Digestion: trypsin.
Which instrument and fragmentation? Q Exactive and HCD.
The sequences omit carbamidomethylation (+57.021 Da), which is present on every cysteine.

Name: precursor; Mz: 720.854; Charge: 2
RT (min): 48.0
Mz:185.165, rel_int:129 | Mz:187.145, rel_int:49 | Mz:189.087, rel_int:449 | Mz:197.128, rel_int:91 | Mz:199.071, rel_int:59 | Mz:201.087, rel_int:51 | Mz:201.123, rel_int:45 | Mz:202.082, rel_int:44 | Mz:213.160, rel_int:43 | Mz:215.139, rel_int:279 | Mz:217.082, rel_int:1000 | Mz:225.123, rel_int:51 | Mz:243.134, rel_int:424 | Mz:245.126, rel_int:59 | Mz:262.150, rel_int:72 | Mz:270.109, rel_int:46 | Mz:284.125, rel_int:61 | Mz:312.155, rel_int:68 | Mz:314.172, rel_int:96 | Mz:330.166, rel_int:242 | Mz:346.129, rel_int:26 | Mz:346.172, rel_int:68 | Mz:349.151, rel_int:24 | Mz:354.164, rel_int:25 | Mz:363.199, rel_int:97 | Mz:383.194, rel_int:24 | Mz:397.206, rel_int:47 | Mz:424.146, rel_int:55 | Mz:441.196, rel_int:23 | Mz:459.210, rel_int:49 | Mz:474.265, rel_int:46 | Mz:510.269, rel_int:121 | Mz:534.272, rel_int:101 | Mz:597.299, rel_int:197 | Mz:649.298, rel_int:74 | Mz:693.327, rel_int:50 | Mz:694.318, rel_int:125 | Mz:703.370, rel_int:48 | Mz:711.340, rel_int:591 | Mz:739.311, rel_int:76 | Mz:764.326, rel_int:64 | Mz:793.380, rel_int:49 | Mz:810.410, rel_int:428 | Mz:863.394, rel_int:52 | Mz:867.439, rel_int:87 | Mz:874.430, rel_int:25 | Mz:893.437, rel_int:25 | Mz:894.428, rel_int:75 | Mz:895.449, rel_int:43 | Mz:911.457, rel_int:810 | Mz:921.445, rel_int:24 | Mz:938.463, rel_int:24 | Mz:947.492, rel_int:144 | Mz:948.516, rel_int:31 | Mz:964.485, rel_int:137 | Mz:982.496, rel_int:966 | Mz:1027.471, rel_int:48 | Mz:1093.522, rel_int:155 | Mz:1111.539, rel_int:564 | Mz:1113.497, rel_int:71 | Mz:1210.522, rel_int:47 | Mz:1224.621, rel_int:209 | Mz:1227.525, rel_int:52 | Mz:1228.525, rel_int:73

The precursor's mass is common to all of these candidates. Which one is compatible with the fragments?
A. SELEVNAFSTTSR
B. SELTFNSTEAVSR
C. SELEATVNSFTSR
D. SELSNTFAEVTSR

Option C. b and y ions matched: 8 for A, 5 for B, 13 for C and 6 for D.

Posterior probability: 0.99
Matched peaks:
262.150: y2
363.199: y3
510.269: y4
597.299: y5
711.340: y6
810.410: y7
911.457: y8
982.496: y9
1111.539: y10
1224.621: y11
217.082: b2
330.166: b3
459.210: b4
245.126: y2-NH3
346.172: y3-NH3
693.327: y6-H2O
694.318: y6-NH3
793.380: y7-NH3
894.428: y8-NH3
964.485: y9-H2O
1093.522: y10-H2O
199.071: b2-H2O
312.155: b3-H2O
441.196: b4-H2O
189.087: a2
201.087: int(EA)
201.123: int(TV)
202.082: int(NS)
215.139: int(EL-CO)
225.123: int(EL-H2O)
243.134: int(EL)
314.172: int(LEA)
349.151: int(NSF)